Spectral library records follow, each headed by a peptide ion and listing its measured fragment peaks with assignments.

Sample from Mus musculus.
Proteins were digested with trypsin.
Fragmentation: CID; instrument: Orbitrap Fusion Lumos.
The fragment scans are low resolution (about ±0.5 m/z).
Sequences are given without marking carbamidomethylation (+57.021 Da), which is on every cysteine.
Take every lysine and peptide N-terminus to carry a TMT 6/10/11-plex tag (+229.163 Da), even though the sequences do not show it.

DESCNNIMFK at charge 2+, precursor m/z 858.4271
- mz=345.2 int=334 <b1+>
- mz=376.3 int=286 <y1+>
- mz=474.2 int=223 <b2+>
- mz=523.4 int=417 <y2+>
- mz=524.3 int=137 <y2+ isotope>
- mz=654.4 int=511 <y3+>
- mz=655.4 int=329
- mz=767.5 int=264 <y4+>
- mz=768.5 int=152 <y4+ isotope>
- mz=776.6 int=252
- mz=781.5 int=150
- mz=784.6 int=204
- mz=785.3 int=198
- mz=788.1 int=163
- mz=794.1 int=493
- mz=805.1 int=284
- mz=810.9 int=159
- mz=813.5 int=195
- mz=814.4 int=146
- mz=817.4 int=271 <b5-H2O+>
- mz=822.9 int=342
- mz=823.7 int=172
- mz=825.9 int=218
- mz=826.9 int=666
- mz=828.1 int=159
- mz=829.3 int=175
- mz=831.4 int=410
- mz=832.1 int=137
- mz=832.8 int=145
- mz=834.4 int=148
- mz=835.3 int=313 <b5+>
- mz=836.5 int=261
- mz=837.7 int=501
- mz=841.1 int=1000
- mz=842.1 int=211
- mz=843.1 int=213
- mz=844.6 int=141
- mz=846.3 int=277
- mz=847.5 int=147
- mz=850.2 int=875
- mz=882.4 int=135
- mz=949.4 int=243 <b6+>
- mz=950.4 int=313
- mz=996.6 int=142
- mz=1024.2 int=192
- mz=1034.4 int=137
- mz=1062.5 int=246 <b7+>
- mz=1063.4 int=457
- mz=1097.7 int=145
- mz=1117.0 int=210
- mz=1156.6 int=148
- mz=1193.4 int=183 <b8+>
- mz=1194.5 int=532
- mz=1195.5 int=143
- mz=1242.6 int=161 <y8+>
- mz=1243.5 int=342
- mz=1341.5 int=361
- mz=1372.6 int=233
- mz=1487.7 int=191
- mz=1558.7 int=515
- mz=1559.7 int=512
- mz=1560.6 int=297
- mz=1561.7 int=422
- mz=1562.7 int=412
Reliability: 99%

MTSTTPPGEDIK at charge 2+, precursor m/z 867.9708
- mz=361.2 int=44 <b1+>
- mz=376.3 int=105 <y1+>
- mz=462.2 int=56 <b2+>
- mz=489.3 int=330 <y2+>
- mz=490.4 int=34 <y2+ isotope>
- mz=537.0 int=59
- mz=549.2 int=73 <b3+>
- mz=604.4 int=77 <y3+>
- mz=632.3 int=46 <b4-H2O+>
- mz=650.3 int=192 <b4+>
- mz=689.3 int=45
- mz=707.4 int=132
- mz=723.3 int=88 <a5+>
- mz=733.3 int=146 <y4+ or b5-H2O+>
- mz=734.5 int=44
- mz=751.4 int=589 <b5+>
- mz=752.3 int=57 <b5+ isotope>
- mz=759.9 int=87
- mz=788.9 int=44
- mz=790.4 int=105 <y5+>
- mz=814.0 int=90
- mz=821.8 int=97
- mz=822.9 int=33
- mz=824.5 int=54
- mz=826.9 int=50
- mz=832.0 int=65
- mz=835.0 int=66
- mz=835.9 int=148
- mz=836.9 int=93
- mz=840.6 int=105
- mz=841.3 int=34
- mz=844.8 int=75
- mz=846.2 int=325
- mz=846.9 int=161
- mz=848.0 int=38
- mz=850.0 int=224
- mz=852.1 int=43
- mz=858.9 int=98 <precursor-H2O++>
- mz=859.5 int=34
- mz=887.5 int=113 <y6+>
- mz=966.5 int=41 <y7-H2O+>
- mz=984.5 int=1000 <y7+>
- mz=985.5 int=184 <y7+ isotope>
- mz=1018.0 int=64
- mz=1035.3 int=155
- mz=1036.1 int=44
- mz=1042.7 int=66
- mz=1076.8 int=48
- mz=1085.5 int=128 <y8+>
- mz=1086.7 int=34
- mz=1131.5 int=81 <b9+>
- mz=1186.6 int=73 <y9+>
- mz=1246.5 int=331 <b10+>
- mz=1247.4 int=105 <b10+ isotope>
- mz=1273.6 int=79 <y10+>
- mz=1359.6 int=82 <b11+>
- mz=1374.6 int=132 <y11+>
- mz=1375.6 int=46 <y11+ isotope>
- mz=1505.7 int=36
- mz=1576.7 int=78
- mz=1577.7 int=85
- mz=1578.7 int=66
- mz=1579.7 int=64
- mz=1580.8 int=66
Reliability: 99%